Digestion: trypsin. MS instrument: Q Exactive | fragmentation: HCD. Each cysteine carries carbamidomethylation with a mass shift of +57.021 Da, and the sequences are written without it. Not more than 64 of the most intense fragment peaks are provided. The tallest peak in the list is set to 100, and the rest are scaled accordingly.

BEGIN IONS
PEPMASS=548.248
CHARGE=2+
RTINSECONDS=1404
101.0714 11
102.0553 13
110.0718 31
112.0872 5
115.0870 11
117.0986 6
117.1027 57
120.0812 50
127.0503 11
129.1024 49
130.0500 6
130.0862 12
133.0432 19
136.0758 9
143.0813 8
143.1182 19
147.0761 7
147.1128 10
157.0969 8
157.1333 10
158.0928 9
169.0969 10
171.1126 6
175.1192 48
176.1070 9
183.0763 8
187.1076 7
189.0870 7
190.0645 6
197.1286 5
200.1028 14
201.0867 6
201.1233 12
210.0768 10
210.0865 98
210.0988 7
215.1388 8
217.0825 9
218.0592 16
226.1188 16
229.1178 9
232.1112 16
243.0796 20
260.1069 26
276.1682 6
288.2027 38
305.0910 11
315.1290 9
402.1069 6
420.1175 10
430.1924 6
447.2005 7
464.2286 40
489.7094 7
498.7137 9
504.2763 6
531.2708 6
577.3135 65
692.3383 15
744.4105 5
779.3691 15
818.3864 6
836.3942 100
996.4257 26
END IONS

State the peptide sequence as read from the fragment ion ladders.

The precursor's neutral mass is 1094.481 Da, given m/z 548.248 and charge 2+.

y series read C-terminus first; origin at water plus a proton (19.018):
y1 175.1192: +156.1014 = R
y2 276.1682: +101.0490 = T
y4 464.2286: +188.0604 = maybe G + M, or S + T; order not shown
y5 577.3135: +113.0849 = L/I
y6 692.3383: +115.0248 = D
y7 779.3691: +87.0308 = S
y8 836.3942: +57.0251 = G
y9 996.4257: +160.0315 = C(+57.02)
How far from the last y ion to MH+? 99.06 = V

Combined: VCGSDL(188.0604 Da)TR. These steps give only the mass of each gap. Read L as L or I.

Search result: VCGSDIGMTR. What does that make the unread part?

- GM: calculated 188.062, observed 188.0604
Calculated mass 1094.485 Da; observed 1094.481 Da.

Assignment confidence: 99%
Fragment assignments:
175.1192: y1
276.1682: y2
464.2286: y4
577.3135: y5
692.3383: y6
779.3691: y7
836.3942: y8
996.4257: y9
498.7137: y9^2
260.1069: b2
158.0928: y1-17
447.2005: y4-17
818.3864: y8-18
489.7094: y9-18^2
232.1112: a2
305.0910: int CGS
420.1175: int CGSD
112.0872: immonium R-17
133.0432: immonium C(cam)